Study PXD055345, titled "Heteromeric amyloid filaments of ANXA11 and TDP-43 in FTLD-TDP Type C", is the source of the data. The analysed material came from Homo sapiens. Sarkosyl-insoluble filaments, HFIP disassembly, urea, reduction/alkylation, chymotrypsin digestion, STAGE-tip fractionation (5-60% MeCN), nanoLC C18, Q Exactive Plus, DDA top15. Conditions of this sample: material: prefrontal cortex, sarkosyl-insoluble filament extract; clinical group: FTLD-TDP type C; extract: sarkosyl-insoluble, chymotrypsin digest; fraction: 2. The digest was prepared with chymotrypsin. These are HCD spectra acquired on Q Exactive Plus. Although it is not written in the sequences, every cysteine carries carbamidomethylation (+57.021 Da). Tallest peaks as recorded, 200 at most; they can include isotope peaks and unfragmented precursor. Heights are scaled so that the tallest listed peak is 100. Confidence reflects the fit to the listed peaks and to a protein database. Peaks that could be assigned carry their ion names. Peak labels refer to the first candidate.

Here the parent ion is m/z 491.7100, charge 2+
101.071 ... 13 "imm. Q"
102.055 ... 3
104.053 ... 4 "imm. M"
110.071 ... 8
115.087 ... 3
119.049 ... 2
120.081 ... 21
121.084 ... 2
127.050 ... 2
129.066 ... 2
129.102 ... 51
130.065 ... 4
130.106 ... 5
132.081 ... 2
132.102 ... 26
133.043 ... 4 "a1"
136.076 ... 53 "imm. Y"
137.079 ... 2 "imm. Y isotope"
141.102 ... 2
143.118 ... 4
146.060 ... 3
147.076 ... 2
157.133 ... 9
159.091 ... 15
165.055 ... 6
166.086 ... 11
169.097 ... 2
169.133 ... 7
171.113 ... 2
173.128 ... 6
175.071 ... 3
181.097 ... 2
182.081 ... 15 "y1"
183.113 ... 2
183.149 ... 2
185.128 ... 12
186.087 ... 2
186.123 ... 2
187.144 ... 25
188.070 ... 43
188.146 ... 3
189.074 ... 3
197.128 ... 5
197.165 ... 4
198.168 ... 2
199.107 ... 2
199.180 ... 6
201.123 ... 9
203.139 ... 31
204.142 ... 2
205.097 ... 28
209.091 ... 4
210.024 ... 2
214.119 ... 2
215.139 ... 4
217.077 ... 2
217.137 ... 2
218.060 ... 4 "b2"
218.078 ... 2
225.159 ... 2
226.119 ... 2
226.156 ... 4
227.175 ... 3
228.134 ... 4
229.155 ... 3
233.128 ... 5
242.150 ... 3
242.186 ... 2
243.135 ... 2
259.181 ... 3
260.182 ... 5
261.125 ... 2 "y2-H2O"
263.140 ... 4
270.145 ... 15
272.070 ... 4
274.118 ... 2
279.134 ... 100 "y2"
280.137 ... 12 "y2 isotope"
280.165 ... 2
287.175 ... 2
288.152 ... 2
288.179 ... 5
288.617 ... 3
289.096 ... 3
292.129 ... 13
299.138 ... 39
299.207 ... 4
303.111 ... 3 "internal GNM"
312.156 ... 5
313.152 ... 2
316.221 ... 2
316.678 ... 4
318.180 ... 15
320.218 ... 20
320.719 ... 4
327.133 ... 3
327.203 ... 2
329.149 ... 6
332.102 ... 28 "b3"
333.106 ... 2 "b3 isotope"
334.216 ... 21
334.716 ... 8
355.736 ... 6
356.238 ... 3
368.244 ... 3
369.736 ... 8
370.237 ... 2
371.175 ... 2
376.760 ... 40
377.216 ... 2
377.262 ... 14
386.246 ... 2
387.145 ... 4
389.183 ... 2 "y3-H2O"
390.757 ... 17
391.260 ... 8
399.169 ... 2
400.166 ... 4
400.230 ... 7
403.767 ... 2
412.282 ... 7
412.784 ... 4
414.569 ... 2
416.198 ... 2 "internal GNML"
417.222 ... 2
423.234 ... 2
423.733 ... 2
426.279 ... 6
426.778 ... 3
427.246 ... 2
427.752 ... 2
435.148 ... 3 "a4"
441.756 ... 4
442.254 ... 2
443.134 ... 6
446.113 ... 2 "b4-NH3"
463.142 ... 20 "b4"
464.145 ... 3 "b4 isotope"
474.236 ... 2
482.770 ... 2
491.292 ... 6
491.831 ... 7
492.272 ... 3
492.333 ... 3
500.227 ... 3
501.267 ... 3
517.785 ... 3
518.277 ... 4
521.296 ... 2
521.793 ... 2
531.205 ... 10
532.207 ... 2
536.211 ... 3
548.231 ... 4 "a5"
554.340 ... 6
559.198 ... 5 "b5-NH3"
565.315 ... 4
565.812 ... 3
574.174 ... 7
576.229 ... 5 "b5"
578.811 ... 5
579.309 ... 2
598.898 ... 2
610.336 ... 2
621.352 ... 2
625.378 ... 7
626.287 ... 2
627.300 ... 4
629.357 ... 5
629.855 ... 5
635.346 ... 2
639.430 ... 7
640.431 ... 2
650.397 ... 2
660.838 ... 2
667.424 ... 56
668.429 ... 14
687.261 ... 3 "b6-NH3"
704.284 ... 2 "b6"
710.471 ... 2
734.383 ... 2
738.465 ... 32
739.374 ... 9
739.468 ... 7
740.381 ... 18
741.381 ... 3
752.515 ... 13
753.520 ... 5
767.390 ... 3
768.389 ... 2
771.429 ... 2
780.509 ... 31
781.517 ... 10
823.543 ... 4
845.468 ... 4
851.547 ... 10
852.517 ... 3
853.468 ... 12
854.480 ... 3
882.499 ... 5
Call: CGNMLQPY
Estimated confidence: very high
Formula: C41H63N11O13S2 | Matched intensity: 20% | Cleavages seen: 6 of 7 | Organism: Homo sapiens | Cleavage: one end was not made by the enzyme